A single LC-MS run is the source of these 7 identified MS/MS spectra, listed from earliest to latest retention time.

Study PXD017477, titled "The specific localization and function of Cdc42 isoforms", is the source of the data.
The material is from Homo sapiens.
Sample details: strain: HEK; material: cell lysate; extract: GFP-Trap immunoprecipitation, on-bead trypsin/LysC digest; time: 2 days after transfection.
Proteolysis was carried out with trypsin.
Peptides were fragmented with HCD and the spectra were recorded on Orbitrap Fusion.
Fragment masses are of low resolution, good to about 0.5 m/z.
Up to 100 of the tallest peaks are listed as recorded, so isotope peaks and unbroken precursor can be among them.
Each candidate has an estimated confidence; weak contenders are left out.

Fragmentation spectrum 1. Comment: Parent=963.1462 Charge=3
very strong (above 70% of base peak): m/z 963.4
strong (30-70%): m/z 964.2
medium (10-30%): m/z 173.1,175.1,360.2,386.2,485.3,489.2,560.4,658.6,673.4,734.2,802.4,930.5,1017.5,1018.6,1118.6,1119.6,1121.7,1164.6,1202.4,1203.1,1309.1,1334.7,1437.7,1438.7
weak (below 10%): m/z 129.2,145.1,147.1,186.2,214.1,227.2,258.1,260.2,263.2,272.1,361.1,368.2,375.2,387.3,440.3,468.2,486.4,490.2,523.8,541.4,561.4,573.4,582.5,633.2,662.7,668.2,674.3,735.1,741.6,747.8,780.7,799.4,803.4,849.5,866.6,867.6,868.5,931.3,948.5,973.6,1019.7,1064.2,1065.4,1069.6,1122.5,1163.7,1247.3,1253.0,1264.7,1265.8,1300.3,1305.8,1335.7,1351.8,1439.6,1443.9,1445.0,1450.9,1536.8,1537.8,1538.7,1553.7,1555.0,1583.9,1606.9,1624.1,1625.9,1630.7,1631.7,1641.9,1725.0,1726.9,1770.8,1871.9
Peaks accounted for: 1118.6 [y10] | 560.4 [y5] | 360.2 [y3] | 1017.5 [y9] | 802.4 [y7] | 673.4 [y6] | 485.3 [b5] | 930.5 [y8] | 386.2 [b4] | 489.2 [y4] | 1437.7 [y13] | 173.1 [b2] | 1119.6 [y10 isotope] | 1018.6 [y9 isotope] | 1438.7 [y13 isotope] | 1164.6 [b22²⁺] | 1334.7 [y12] | 1309.1 [y24²⁺] | 175.1 [y1] | 1202.4 [y22²⁺] | 866.6 [b8] | 1163.7 [b11] | 468.2 [b5-NH3] | 361.1 [y3 isotope] | 272.1 [b3] | 1264.7 [b12 or b24²⁺] | 561.4 [y5 isotope] | 1335.7 [y12 isotope] | 674.3 [y6 isotope] | 368.2 [b4-H2O] | 145.1 [a2] | 490.2 [y4 isotope] | 849.5 [b8-NH3] | 387.3 [b4 isotope] | 931.3 [y8 isotope] | 1450.9 [b14] | 1351.8 [b13] | 1553.7 [b15] | 1725.0 [y16]
Candidate sequences:
1. TAVNVPRQPTVTSVCSETSQELAEGQR (0.90)

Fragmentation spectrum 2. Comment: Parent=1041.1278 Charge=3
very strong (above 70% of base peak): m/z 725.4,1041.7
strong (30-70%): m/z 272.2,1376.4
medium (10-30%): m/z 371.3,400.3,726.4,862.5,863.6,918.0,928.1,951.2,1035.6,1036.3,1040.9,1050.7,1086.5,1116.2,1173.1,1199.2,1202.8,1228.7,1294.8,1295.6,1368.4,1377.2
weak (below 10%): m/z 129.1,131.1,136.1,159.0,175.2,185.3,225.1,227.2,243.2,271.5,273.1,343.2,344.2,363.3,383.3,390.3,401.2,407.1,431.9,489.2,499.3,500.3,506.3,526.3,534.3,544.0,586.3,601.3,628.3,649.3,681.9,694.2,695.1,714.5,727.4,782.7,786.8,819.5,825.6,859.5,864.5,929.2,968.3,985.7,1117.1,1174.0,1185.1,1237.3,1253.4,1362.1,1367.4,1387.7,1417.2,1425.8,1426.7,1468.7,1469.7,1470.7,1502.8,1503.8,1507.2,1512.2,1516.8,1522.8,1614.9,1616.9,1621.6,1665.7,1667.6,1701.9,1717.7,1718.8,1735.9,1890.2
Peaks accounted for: 725.4 [y6] | 272.2 [b3] | 1376.4 [y22²⁺] | 726.4 [y6 isotope] | 400.3 [y3] | 1294.8 [y21²⁺] | 918.0 [y22³⁺] | 862.5 [y7] | 1050.7 [y17²⁺] | 1173.1 [y19²⁺] | 371.3 [b4] | 1086.5 [y9] | 1116.2 [y18²⁺] | 863.6 [y7 isotope] | 928.1 [y15²⁺] | 1199.2 [b20²⁺] | 343.2 [a4] | 499.3 [y4] | 1237.3 [y20²⁺] | 175.2 [y1] | 431.9 [y7²⁺] | 1425.8 [y23²⁺] | 544.0 [y9²⁺] | 383.3 [y3-NH3] | 1387.7 [y11] | 649.3 [b6] | 401.2 [y3 isotope] | 363.3 [y6²⁺] | 628.3 [y5] | 136.1 [Y immonium] | 601.3 [y10²⁺] | 534.3 [b5] | 131.1 [a2] | 1621.6 [b14] | 1614.9 [y13]
Candidate sequences:
1. TGLVYDQNMMNHCNLWDSHHPEVPQR (0.90)

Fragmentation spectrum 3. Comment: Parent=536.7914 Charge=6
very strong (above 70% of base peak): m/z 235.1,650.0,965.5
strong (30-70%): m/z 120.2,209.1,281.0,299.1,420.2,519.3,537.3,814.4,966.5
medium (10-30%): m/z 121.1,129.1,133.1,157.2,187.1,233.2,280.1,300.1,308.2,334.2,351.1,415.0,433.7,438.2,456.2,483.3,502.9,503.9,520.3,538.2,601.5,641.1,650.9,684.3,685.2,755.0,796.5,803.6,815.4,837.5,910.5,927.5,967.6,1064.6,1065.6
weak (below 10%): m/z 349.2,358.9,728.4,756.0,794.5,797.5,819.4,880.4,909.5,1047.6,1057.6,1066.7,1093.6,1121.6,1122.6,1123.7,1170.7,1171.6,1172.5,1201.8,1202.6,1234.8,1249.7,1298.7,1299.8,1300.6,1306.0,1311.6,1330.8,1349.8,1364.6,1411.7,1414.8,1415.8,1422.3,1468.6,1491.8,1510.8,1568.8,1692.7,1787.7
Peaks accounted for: 650.0 [y11²⁺] | 965.5 [y8] | 120.2 [F immonium] | 209.1 [b2] | 519.3 [b6-H2O] | 966.5 [y8 isotope] | 420.2 [b5-H2O] | 438.2 [b5] | 280.1 [b3] | 684.3 [b7] | 483.3 [y8²⁺] | 520.3 [b6-H2O isotope] | 129.1 [y1-H2O] | 351.1 [b4] | 803.6 [y14²⁺] | 601.5 [y10²⁺] | 1064.6 [y9] | 685.2 [b7 isotope] | 755.0 [y13²⁺] | 880.4 [b9-H2O] | 1298.7 [y11] | 1299.8 [y11 isotope] | 794.5 [y14-H2O²⁺] | 1047.6 [y9-NH3]
Candidate sequences:
1. AHAASVFLTLLHFDSPPIPHVPHRGELEK (0.90)

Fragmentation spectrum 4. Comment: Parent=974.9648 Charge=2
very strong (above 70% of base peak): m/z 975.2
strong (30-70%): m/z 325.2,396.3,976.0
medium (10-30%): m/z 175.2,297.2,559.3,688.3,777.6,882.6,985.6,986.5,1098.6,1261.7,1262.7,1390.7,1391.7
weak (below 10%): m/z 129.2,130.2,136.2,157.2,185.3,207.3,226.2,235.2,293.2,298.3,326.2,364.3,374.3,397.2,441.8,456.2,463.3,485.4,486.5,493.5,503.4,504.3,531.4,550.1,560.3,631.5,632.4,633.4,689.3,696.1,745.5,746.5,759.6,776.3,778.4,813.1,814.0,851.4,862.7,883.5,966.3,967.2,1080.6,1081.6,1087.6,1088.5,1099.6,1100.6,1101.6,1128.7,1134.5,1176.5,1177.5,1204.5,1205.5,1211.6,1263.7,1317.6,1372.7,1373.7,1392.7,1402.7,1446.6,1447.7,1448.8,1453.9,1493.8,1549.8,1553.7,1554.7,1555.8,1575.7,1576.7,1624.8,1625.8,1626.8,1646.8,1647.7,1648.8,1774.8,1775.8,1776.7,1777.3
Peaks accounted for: 396.3 [b4] | 325.2 [b3] | 985.6 [y8] | 1261.7 [y10] | 1098.6 [y9] | 1390.7 [y11] | 559.3 [b5] | 882.6 [y7] | 688.3 [b6] | 175.2 [y1] | 1262.7 [y10 isotope] | 777.6 [y12²⁺] | 986.5 [y8 isotope] | 297.2 [a3] | 1391.7 [y11 isotope] | 966.3 [parent-H2O²⁺] | 813.1 [y13²⁺] | 1099.6 [y9 isotope] | 631.5 [y10²⁺] | 745.5 [y6] | 632.4 [y5] | 1553.7 [y12] | 397.2 [b4 isotope] | 374.3 [y3] | 883.5 [y7 isotope] | 696.1 [y11²⁺] | 503.4 [y4] | 1554.7 [y12 isotope] | 136.2 [Y immonium] | 689.3 [b6 isotope] | 560.3 [b5 isotope] | 851.4 [b7] | 746.5 [y6 isotope] | 1204.5 [b10] | 485.4 [y4-H2O] | 531.4 [a5] | 633.4 [y5 isotope] | 550.1 [y9²⁺] | 1446.6 [b12] | 862.7 [y14²⁺] | 1317.6 [b11] | 504.3 [y4 isotope] | 493.5 [y8²⁺] | 1205.5 [b10 isotope] | 1624.8 [y13] | 226.2 [b2] | 1372.7 [y11-H2O] | 1176.5 [a10] | 1447.7 [b12 isotope] | 1625.8 [y13 isotope] | 1575.7 [b13] | 1576.7 [b13 isotope] | 486.5 [y4-H2O isotope] | 157.2 [y1-H2O] | 1646.8 [b14] | 1647.7 [b14 isotope]
Candidate sequences:
1. [-17.0265]-QNVAYEYLCHLEEAKR (0.90)

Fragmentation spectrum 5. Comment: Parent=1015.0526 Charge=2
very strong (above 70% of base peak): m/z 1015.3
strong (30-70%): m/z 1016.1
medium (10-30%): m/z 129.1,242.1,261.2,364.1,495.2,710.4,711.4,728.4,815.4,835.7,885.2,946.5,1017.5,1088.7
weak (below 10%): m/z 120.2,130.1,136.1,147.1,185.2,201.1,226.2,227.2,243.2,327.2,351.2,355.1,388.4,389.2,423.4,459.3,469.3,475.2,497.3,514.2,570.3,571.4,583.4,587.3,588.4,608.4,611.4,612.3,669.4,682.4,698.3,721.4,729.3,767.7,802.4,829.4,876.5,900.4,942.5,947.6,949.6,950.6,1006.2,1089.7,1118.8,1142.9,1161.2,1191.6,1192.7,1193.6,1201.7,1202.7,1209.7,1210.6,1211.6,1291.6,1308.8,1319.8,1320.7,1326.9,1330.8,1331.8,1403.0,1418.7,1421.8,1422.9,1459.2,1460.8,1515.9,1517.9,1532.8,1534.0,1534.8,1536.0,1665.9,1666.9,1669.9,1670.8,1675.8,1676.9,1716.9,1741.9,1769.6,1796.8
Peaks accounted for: 710.4 [b6] | 885.2 [y15²⁺ or b15²⁺] | 835.7 [y14²⁺] | 129.1 [y1-H2O] | 364.1 [y3] | 495.2 [y4] | 261.2 [y2 or b2] | 497.3 [b4] | 1319.8 [y11] | 611.4 [b5] | 1006.2 [parent-H2O²⁺] | 147.1 [y1] | 1320.7 [y11 isotope] | 608.4 [y5] | 1191.6 [y10] | 949.6 [y8] | 721.4 [y6] | 1421.8 [b12] | 802.4 [y7-H2O] | 1532.8 [y13] | 1534.8 [b13] | 583.4 [a5] | 469.3 [a4] | 1308.8 [b11] | 682.4 [a6] | 1422.9 [b12 isotope] | 1536.0 [b13 isotope] | 1209.7 [b10] | 1418.7 [y12] | 1210.6 [b10 isotope] | 1665.9 [b14] | 1534.0 [y13 isotope] | 1517.9 [b13-NH3] | 1669.9 [y14] | 1670.8 [y14 isotope] | 1666.9 [b14 isotope]
Candidate sequences:
1. FLVHNVKELEVLLMCNK (0.90)

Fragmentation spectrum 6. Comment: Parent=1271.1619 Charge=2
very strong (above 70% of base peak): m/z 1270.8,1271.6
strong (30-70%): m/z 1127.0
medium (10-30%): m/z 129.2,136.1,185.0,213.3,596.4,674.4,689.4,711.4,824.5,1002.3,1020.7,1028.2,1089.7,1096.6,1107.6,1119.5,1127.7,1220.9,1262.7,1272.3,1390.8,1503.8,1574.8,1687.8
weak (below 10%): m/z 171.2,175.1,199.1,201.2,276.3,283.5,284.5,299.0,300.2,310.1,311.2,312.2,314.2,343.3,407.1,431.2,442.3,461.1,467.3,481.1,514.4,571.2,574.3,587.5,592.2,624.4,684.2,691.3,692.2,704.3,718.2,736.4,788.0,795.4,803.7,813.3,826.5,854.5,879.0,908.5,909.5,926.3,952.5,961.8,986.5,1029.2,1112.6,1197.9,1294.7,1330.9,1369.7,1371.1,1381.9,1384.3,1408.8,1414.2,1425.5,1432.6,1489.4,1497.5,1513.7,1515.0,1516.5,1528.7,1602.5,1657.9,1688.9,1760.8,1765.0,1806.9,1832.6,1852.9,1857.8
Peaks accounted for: 711.4 [y5] | 1503.8 [y12] | 596.4 [a5] | 1687.8 [y14] | 824.5 [y6] | 1390.8 [y11] | 1574.8 [y13] | 136.1 [Y immonium] | 1089.7 [y8] | 1197.9 [y20²⁺] | 312.2 [y2] | 574.3 [y4] | 788.0 [y13²⁺] | 311.2 [b2] | 854.5 [b7] | 175.1 [y1] | 624.4 [b5] | 826.5 [a7] | 952.5 [y7] | 467.3 [a4] | 795.4 [b14²⁺] | 1688.9 [y14 isotope]
Candidate sequences:
1. FYLAEMVIAIDSVHQLHYVHR (0.99)

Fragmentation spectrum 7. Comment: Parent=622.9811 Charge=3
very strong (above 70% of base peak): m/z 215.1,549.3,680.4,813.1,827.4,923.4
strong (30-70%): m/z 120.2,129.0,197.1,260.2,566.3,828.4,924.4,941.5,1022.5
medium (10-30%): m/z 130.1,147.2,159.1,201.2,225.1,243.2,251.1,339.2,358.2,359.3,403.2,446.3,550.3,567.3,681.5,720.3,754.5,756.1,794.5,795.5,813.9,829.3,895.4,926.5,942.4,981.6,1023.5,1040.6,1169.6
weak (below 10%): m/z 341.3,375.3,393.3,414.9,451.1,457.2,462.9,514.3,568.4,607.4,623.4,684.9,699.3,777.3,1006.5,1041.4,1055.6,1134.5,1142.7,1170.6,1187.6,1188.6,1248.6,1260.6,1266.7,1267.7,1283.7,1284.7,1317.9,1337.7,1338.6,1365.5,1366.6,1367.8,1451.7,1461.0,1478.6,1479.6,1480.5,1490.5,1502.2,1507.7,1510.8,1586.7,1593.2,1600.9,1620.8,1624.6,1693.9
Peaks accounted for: 215.1 [a2] | 813.1 [y14²⁺] | 827.4 [y7] | 923.4 [b8-H2O] | 680.4 [y6] | 549.3 [y5] | 1022.5 [b9-H2O] | 566.3 [b5-H2O] | 924.4 [b8-H2O isotope] | 828.4 [y7 isotope] | 260.2 [y2] | 120.2 [F immonium] | 941.5 [b8] | 129.0 [y1-H2O] | 794.5 [b7-H2O] | 550.3 [y5 isotope] | 147.2 [y1] | 339.2 [b3-H2O] | 756.1 [y13²⁺] | 359.3 [y3] | 1023.5 [b9-H2O isotope] | 926.5 [y8] | 1040.6 [b9] | 243.2 [b2] | 225.1 [b2-H2O] | 1169.6 [b10-H2O or y10-NH3] | 720.3 [y12²⁺] | 942.4 [b8 isotope] | 446.3 [y4] | 795.5 [b7-H2O isotope] | 341.3 [b6²⁺ or y3-H2O] | 1055.6 [y9] | 1041.4 [b9 isotope] | 1266.7 [y11-NH3] | 1267.7 [y11-NH3 isotope] | 1187.6 [b10] | 1283.7 [y11] | 1510.8 [y13]
Candidate sequences:
1. ELNARPMEVFMCSVLK (0.90)